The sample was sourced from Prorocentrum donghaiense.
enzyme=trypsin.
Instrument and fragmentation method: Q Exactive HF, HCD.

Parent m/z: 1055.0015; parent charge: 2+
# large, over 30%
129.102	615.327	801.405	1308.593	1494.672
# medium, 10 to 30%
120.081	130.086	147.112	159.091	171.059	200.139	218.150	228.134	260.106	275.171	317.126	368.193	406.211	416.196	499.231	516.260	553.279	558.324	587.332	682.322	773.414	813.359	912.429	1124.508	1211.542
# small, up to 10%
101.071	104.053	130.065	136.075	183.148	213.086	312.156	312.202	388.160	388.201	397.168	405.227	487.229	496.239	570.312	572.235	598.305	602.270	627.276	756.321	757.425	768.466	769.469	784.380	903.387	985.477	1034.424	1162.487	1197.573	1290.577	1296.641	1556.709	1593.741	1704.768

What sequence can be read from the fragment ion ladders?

In neutral form, the 2+ precursor at m/z 1055.0015 has a mass of 2107.988 Da.

y series | from C-terminus | start H2O + H+ (19.018):
y1 147.112: +128.094 = K
y2 218.150: +71.038 = A
y3 275.171: +57.021 = G
y4 406.211: +131.040 = M
y5 553.279: +147.068 = F
y6 682.322: +129.043 = E
y7 813.359: +131.037 = M
y8 912.429: +99.070 = V
y10 1124.508: +212.079 = a gap that may be D + P (this step gives no order)
y11 1211.542: +87.034 = S
y12 1308.593: +97.051 = P
y13 1494.672: +186.079 = W
y14 1593.741: +99.069 = V
Intact peptide (MH+) less the final y ion: 515.25 = an unassigned stretch

b series (read from the N-terminus; start 1.007, a proton):
b2 200.139: +199.132 = a gap that may be A + K (this step gives no order)
b4 388.201: +188.062 = a gap that may be G + M, or S + T (this step gives no order)
b5 516.260: +128.059 = Q
b6 615.327: +99.067 = V
b7 801.405: +186.078 = W
b(n) 1197.573: +396.168 = an unassigned stretch
b(n) 1296.641: +99.068 = V
b(n) 1556.709: +260.068 = a gap that may be E + M (this step gives no order)

Together the steps give <199.132><188.062>QVWPS<212.079>VMEFMGAK, with each open stretch written as its mass.

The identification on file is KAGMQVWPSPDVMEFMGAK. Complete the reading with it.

KA accounts for the 199.132 gap (calc. 199.132).
GM accounts for the 188.062 gap (calc. 188.062).
PD accounts for the 212.079 gap (calc. 212.080).
Peptide mass: 2107.989 Da (calculated).

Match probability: 99%
Explained peaks: imm(Q) = 101.07; imm(M) = 104.05; imm(F) = 120.08; y1-H2O = 129.10; y1-NH3 = 130.09; y1 = 147.11; imm(W) = 159.09; b2 = 200.14; int PD = 213.09; y2 = 218.15; int QV = 228.13; int MQ = 260.11; y3 = 275.17; int PDV = 312.16; int GMQ = 317.13; b4 = 388.20; int PSPD = 397.17; y4 = 406.21; int GMQV = 416.20; int PSPDV = 496.24; b5-NH3 = 499.23; b5 = 516.26; y5 = 553.28; int PDVME = 572.24; a6 = 587.33; b6-NH3 = 598.31; b6 = 615.33; int PSPDVM = 627.28; y6 = 682.32; a7 = 773.41; b7-NH3 = 784.38; b7 = 801.41; y7 = 813.36; y8 = 912.43; y10 = 1124.51; b11 = 1197.57; y11 = 1211.54; y12-H2O = 1290.58; b12 = 1296.64; y12 = 1308.59; y13 = 1494.67; b14 = 1556.71; y14 = 1593.74; y15-NH3 = 1704.77